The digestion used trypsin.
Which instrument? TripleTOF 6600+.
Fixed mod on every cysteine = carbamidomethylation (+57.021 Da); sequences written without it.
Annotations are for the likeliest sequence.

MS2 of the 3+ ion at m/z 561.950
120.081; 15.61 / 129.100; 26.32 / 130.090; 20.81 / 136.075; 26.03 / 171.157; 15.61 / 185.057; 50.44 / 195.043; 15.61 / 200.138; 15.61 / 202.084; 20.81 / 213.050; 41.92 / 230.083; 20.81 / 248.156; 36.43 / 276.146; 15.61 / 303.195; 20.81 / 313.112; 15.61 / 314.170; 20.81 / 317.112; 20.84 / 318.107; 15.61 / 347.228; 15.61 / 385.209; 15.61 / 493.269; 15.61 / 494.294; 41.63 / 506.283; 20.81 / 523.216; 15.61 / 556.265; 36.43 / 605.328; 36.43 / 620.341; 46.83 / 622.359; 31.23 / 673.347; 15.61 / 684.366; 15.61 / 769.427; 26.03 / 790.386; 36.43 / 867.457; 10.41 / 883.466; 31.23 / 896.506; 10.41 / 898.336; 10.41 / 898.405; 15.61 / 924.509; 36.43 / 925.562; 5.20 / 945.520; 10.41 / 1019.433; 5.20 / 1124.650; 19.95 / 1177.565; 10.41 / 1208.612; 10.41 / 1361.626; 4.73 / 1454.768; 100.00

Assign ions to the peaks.
120.08 = imm F | 129.10 = y1-18 | 202.08 = a2 | 213.05 = b2-17 | 248.16 = y2 | 317.11 = b3 | 347.23 = y3 | 385.21 = y6^2 | 494.29 = y4 | 506.28 = y8^2 | 556.27 = precursor-17^3 | 605.33 = y5-17 | 620.34 = y10^2 | 622.36 = y5 | 684.37 = y11^2 | 769.43 = y6 | 883.47 = y7 | 898.41 = b8-17 | 1124.65 = y9 | 1454.77 = y12

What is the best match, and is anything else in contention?
DNSQDLKNFQFVTK
How sure: secure
Next best: none found

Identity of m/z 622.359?
The identity of the m/z 622.359 peak is y5: the last 5 residues (QFVTK), charge 1+.

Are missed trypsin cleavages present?
Number missed: 1, directly after K7.